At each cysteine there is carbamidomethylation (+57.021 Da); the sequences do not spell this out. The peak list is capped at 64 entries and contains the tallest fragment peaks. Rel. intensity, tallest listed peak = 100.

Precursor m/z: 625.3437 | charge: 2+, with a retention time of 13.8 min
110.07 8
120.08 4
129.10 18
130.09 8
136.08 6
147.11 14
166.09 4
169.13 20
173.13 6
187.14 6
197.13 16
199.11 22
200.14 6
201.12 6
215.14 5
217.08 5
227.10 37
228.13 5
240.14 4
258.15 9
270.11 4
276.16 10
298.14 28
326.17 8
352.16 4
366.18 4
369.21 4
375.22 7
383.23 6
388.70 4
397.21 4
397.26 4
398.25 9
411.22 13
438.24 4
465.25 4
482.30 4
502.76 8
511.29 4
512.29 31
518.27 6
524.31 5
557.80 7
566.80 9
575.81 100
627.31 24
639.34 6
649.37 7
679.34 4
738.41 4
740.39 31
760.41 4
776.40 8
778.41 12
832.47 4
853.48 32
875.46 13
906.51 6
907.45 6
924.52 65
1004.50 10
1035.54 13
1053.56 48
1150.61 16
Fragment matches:
147.11: y1
276.16: y2
375.22: y3
512.29: y4
627.31: y5
740.39: y6
853.48: y7
924.52: y8
1053.56: y9
1150.61: y10
575.81: y10^2
197.13: b2
326.17: b3
397.21: b4
738.41: b7
875.46: b8
438.24: b8^2
129.10: y1-H2O
130.09: y1-NH3
258.15: y2-H2O
906.51: y8-H2O
518.27: y9-H2O^2
566.80: y10-H2O^2
169.13: a2
369.21: a4
199.11: int PE-CO
227.10: int PE
298.14: int PEA
352.16: int DHV
366.18: int IDH
411.22: int PEAL
465.25: int IDHV
524.31: int PEALI
639.34: int PEALID
110.07: imm. H
First choice: VPEALIDHVEK
Confidence: 0.99
Molecular formula: C56H92N14O18
Monoisotopic mass: 1248.6714 Da
Error: +1.2 ppm
Share of listed intensity explained: 79%
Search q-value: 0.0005
Organism: Saccharomyces cerevisiae
Order not fixed by the main ion series: none

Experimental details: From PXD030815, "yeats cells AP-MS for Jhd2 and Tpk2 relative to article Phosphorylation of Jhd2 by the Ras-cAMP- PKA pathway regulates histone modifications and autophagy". Sample origin: Saccharomyces cerevisiae. Sample details: material: affinity-purified protein complexes from cell lysate; medium: YPD rich medium; time: grown to OD600 1.0; extract: anti-FLAG or IgG bead affinity purification, on-bead trypsin digest. Protease for the digest: trypsin. Fragmentation by HCD; spectra measured on Q Exactive HF.